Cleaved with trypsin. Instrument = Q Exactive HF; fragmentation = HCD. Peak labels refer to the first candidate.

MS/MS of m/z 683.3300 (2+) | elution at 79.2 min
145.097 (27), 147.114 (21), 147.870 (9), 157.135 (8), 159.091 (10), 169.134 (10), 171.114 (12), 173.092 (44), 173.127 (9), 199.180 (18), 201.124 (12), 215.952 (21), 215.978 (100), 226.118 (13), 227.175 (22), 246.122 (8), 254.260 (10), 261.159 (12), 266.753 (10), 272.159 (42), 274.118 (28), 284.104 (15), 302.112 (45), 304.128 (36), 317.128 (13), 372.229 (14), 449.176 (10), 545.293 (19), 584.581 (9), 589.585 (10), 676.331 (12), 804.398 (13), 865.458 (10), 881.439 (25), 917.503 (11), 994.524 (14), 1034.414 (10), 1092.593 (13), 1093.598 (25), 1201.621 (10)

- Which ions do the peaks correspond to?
  147.114 y(1); 159.091 imm W; 201.124 y(2)-NH3; 274.118 a(2); 284.104 b(2)-H2O; 302.112 b(2); 449.176 b(3); 545.293 y(5); 676.331 y(6); 804.398 y(7)

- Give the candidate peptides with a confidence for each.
  DWFIQMPTEAK
Assignment confidence: 99%
Next best: none close

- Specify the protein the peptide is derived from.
  Microtubule-associated protein (MAP2, F1MEW3), residues 429 to 439.

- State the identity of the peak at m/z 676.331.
  Ion: y(6). m/z: 676.331. Corresponds to the last 6 residues (MPTEAK), charge 1+.